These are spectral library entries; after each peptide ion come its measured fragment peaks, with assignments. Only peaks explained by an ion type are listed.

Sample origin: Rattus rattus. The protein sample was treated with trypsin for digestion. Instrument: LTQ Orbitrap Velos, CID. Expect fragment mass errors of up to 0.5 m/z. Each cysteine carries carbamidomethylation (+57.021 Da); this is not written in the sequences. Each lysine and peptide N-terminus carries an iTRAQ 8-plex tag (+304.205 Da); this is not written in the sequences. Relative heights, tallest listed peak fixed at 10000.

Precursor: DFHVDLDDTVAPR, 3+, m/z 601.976
272.27 Th / 432 <y2>
343.37 Th / 898 <y3>
352.92 Th / 4165 <b3^2>
402.49 Th / 1065 <b4^2>
420.38 Th / 10000 <b1>
421.37 Th / 1201 <b1 iso1>
442.41 Th / 781 <y4>
459.96 Th / 6050 <b5^2>
516.53 Th / 864 <b6^2>
539.36 Th / 754 <a2>
543.37 Th / 2654 <y5>
544.37 Th / 762 <y5 iso1>
567.36 Th / 4333 <b2>
568.35 Th / 994 <b2 iso1>
573.81 Th / 1354 <b7^2>
619.59 Th / 762 <y11^2>
631.59 Th / 2335 <b8^2>
658.44 Th / 2489 <y6>
659.50 Th / 981 <y6 iso1>
673.15 Th / 1442 <b9-H2O^2>
676.49 Th / 440 <a3>
681.92 Th / 461 <b9^2>
693.18 Th / 7358 <y12^2>
704.46 Th / 1970 <b3>
705.46 Th / 650 <b3 iso1>
767.17 Th / 376 <b11^2>
773.46 Th / 2996 <y7>
774.45 Th / 1199 <y7 iso1>
803.48 Th / 279 <b4>
886.54 Th / 1808 <y8>
887.55 Th / 849 <y8 iso1>
983.60 Th / 261 <y9-H2O>
1001.57 Th / 4626 <y9>
1002.56 Th / 2242 <y9 iso1>
1100.58 Th / 2305 <y10>
1101.60 Th / 1281 <y10 iso1>
Match confidence: very strong